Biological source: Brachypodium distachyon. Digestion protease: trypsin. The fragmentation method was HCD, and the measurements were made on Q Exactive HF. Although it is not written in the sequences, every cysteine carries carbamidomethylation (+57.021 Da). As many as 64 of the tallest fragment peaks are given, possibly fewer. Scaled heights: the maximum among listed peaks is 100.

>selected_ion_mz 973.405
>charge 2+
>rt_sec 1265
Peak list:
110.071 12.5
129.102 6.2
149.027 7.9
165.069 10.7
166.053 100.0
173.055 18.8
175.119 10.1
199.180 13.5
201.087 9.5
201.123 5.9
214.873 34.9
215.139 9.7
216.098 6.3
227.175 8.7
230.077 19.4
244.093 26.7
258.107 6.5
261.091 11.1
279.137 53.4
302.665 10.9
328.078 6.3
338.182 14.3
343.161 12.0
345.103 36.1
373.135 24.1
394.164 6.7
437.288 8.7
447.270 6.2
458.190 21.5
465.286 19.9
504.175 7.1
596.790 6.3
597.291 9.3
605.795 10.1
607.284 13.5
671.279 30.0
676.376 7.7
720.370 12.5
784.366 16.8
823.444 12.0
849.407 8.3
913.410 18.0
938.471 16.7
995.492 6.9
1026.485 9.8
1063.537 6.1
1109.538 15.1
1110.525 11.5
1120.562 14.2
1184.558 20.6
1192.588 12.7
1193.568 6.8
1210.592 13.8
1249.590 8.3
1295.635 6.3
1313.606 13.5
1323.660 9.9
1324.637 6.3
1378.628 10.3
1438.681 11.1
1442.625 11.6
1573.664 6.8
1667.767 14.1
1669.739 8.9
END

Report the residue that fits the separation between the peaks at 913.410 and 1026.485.
The gap equals 113.075 and corresponds to leucine or isoleucine (L/I), which has a residue mass of 113.084.

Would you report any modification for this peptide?
Yes, it carries oxidation on M14.

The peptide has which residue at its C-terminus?
Arginine, i.e. R.

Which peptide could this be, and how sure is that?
{"DGAEMEEGTLEIGM[+15.9949]EYR": "90%"}

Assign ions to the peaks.
175.119 y1, 338.182 y2, 671.279 y5, 784.366 y6, 913.410 y7, 1026.485 y8, 1184.558 y10, 1313.606 y11, 173.055 b2, 244.093 b3, 373.135 b4, 504.175 b5, 607.284 y5-CH4SO, 720.370 y6-CH4SO, 849.407 y7-CH4SO, 1063.537 y9-CH4SO, 1109.538 y9-H2O, 1110.525 y9-NH3, 1120.562 y10-CH4SO, 216.098 a3, 258.107 int. GAE

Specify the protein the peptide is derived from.
Vacuolar proton pump subunit B (LOC100845199, I1HYT9), residues 6 to 22.

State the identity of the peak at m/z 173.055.
The identity of the m/z 173.055 peak is b2: the first 2 residues (DG), charge 1+.

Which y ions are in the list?
y1, y2, y5, y6, y7, y8, y10 and y11.

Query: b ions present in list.
b2, b3, b4 and b5.